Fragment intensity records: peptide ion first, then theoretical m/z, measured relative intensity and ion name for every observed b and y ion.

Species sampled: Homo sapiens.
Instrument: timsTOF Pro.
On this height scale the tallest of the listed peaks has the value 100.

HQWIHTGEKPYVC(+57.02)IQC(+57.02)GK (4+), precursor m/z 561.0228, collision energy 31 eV
204.134 54 y2
266.125 75 b2
283.148 70 b4²⁺
364.165 69 y3
452.204 30 b3
492.223 6 y4
495.233 29 b8²⁺
559.281 25 b9²⁺
562.765 49 y9²⁺
565.288 33 b4
605.308 34 y5
607.807 100 b10²⁺
689.339 44 b11²⁺
702.347 25 b5
719.844 42 y12²⁺
765.338 28 y6
770.368 47 y13²⁺
864.407 55 y7
989.459 16 b8
1027.470 6 y8
1124.523 14 y9

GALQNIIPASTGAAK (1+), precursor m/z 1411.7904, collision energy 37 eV
597.336 14 b6
702.378 100 y8
807.472 53 b8
815.462 16 y9
965.541 71 b10
1265.685 63 b14

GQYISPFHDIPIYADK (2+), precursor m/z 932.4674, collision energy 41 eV
262.140 51 y2
333.177 41 y3
349.151 100 b3
462.235 33 b4
496.240 42 y4
549.267 27 b5
609.324 27 y5
646.320 27 b6
706.377 98 y6
793.388 26 b7
819.461 17 y7
930.447 44 b8
934.488 35 y8
1045.474 6 b9
1071.547 14 y9
1158.558 14 b10
1218.615 6 y10
1315.668 12 y11
1368.695 6 b12
1402.700 37 y12

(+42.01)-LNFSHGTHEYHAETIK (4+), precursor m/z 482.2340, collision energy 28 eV
260.197 31 y2
270.145 23 b2
321.156 32 b5²⁺
349.695 67 y6²⁺
361.245 54 y3
431.227 36 y7²⁺
468.720 32 b8²⁺
490.287 28 y4
495.748 36 y8²⁺
504.245 32 b4
533.241 24 b9²⁺
561.324 50 y5
564.278 29 y9²⁺
614.773 47 b10²⁺
614.801 41 y10²⁺
641.304 5 b5
643.312 68 y11²⁺
683.302 32 b11²⁺
698.326 5 b6
698.383 100 y6
711.842 34 y12²⁺
718.821 32 b12²⁺
755.358 24 y13²⁺
783.342 10 b13²⁺
799.373 5 b7
828.892 36 y14²⁺
861.446 38 y7
890.408 13 b15²⁺
936.432 23 b8
990.489 5 y8
1127.548 11 y9

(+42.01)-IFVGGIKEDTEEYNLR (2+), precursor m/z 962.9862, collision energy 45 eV
303.170 70 b2
402.239 52 b3
402.246 47 y3
459.260 34 b4
516.282 100 b5
565.309 59 y4
629.366 88 b6
694.352 42 y5
757.461 21 b7
823.394 56 y6
886.503 56 b8
924.442 69 y7
1001.530 18 b9
1039.469 30 y8
1168.512 30 y9
1231.620 45 b11
1296.607 41 y10
1466.712 19 y12
1523.726 22 b13
1523.734 34 y13
1622.802 36 y14

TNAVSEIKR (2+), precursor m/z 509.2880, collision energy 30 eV
216.098 9 b2
287.135 15 b3
303.214 100 y2
386.203 7 b4
416.298 6 y3
545.341 10 y4
632.373 39 y5
715.362 6 b7
731.441 27 y6
802.478 33 y7
916.521 1 y8

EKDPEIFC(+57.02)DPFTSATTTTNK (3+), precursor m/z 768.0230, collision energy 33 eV
564.299 11 y5
584.796 76 y11²⁺
642.309 41 y12²⁺
665.346 60 y6
712.351 55 b6
736.384 75 y7
795.859 51 y14²⁺
823.416 51 y8
859.420 25 b7
924.463 26 y9
1022.962 46 y18²⁺
1071.532 23 y10
1078.478 100 b19²⁺
1134.477 39 b9
1168.584 22 y11
1231.530 62 b10
1283.611 44 y12

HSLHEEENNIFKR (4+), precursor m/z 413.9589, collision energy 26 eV
225.098 21 b2
238.124 60 b4²⁺
302.646 100 b5²⁺
303.214 9 y2
338.182 49 b3
339.208 55 y5²⁺
431.688 96 b7²⁺
450.282 81 y3
475.241 41 b4
525.272 50 y8²⁺
563.366 67 y4
604.284 56 b5
658.323 59 y10²⁺
733.326 39 b6
862.369 9 b7

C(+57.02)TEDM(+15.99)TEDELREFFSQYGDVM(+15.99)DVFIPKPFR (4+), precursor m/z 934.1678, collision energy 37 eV
262.086 48 b2
322.698 91 y5²⁺
391.128 54 b3
419.240 24 y3
633.339 67 y10²⁺
644.388 81 y5
682.873 89 y11²⁺
757.472 31 y6
768.898 100 y13²⁺
836.827 44 b13²⁺
850.429 60 y14²⁺
904.540 13 y7
953.877 13 b15²⁺
998.308 12 b8
1118.636 29 y9
1185.462 59 b19²⁺

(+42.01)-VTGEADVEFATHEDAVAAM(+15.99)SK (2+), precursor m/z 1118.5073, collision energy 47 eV
234.145 48 y2
243.134 55 b2
381.180 34 y3
429.198 38 b4
452.217 13 y4
500.235 100 b5
523.254 72 y5
615.262 53 b6
622.323 27 y6
693.360 47 y7
714.330 28 b7
808.387 28 y8
843.373 40 b8
1074.488 26 y10
1175.536 94 y11
1246.573 24 y12
1299.585 13 b12
1393.642 12 y13
1522.684 67 y14
1614.692 42 b15

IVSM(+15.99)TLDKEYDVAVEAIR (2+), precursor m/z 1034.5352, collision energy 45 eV
359.240 22 y3
447.227 17 b4
548.275 30 b5
587.351 30 y5
658.388 14 y6
661.359 9 b6
757.457 15 y7
776.386 12 b7
872.484 6 y8
904.481 8 b8
1035.547 100 y9
1164.589 13 y10
1292.684 3 y11
1311.614 23 b11
1621.843 14 y14

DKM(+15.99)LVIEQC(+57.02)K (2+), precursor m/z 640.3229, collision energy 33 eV
244.129 62 b2
307.143 50 y2
391.165 49 b3
435.202 56 y3
504.249 87 b4
564.245 64 y4
603.317 76 b5
677.329 75 y5
716.401 23 b6
776.397 100 y6
845.444 28 b7
889.481 64 y7
973.502 41 b8
1036.517 51 y8
1133.533 25 b9

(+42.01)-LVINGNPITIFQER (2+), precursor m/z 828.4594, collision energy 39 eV
255.170 38 b2
304.162 3 y2
368.254 34 b3
432.220 19 y3
482.297 20 b4
539.319 36 b5
579.289 57 y4
653.362 18 b6
692.373 37 y5
750.414 14 b7
793.420 42 y6
863.499 16 b8
906.504 28 y7
964.546 10 b9
1003.557 100 y8
1077.630 14 b10
1117.600 15 y9
1174.621 24 y10
1288.664 31 y11
1401.749 34 y12
1500.817 12 y13

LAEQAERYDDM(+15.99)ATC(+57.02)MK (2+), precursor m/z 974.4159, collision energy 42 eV
278.153 98 y2
438.184 100 y3
539.232 93 y4
757.304 38 y6
872.331 17 y7